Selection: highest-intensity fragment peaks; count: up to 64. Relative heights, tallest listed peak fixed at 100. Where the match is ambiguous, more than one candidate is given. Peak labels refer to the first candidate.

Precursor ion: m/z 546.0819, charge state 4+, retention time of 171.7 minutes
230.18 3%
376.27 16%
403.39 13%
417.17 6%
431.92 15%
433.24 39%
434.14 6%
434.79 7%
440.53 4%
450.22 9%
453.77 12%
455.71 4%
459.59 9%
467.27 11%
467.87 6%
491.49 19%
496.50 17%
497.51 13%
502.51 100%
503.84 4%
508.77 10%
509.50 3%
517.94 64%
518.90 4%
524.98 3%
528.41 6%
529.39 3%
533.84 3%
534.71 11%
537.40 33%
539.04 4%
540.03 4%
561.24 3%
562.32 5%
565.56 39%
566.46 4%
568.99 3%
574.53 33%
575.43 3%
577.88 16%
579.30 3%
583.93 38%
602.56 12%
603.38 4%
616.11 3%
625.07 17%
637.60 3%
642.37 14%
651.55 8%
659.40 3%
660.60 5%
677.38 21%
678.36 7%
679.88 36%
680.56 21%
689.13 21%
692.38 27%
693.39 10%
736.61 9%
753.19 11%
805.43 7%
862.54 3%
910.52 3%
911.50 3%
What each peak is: 376.27 is y1 | 433.24 is y2 | 562.32 is y3 | 677.38 is y4 | 625.07 is y7(2+) | 660.60 is y8(2+) | 689.13 is y9(2+) | 579.30 is b3 | 692.38 is b4 | 805.43 is b5 | 403.39 is b5(2+) | 862.54 is b6 | 431.92 is b6(2+) | 467.27 is b7(2+) | 517.94 is b8(2+) | 574.53 is b9(2+) | 753.19 is b10(2+) | 659.40 is y4-H2O | 651.55 is y8-H2O(2+) | 736.61 is y10-H2O(2+) | 561.24 is b3-H2O | 565.56 is b9-H2O(2+) | 434.14 is y2 13C | 678.36 is y4 13C | 693.39 is b4 13C
Rank 1: (tmt)-VYSILGATLK(tmt)DEGK(tmt) - 99%
Mods: a TMT 6/10/11-plex tag on the N-terminus, a TMT 6/10/11-plex tag on K10 and a TMT 6/10/11-plex tag on K14
Formula: C91[13C]12H172N19[15N]3O28
Error: -1.8 ppm
Cleavages seen: 11 of 13
Source protein: WD repeat-containing protein 1 (Wdr1, Q5RKI0)
Protein's organism: Rattus norvegicus
Precursor neutral mass: 2180.298 Da

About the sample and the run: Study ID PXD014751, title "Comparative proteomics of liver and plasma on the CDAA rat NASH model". The sample derives from Rattus norvegicus. Enzyme used for proteolysis: trypsin. Peptides were fragmented with CID and the spectra were recorded on Orbitrap Fusion Lumos. Fragment masses are of low resolution, good to about 0.5 m/z.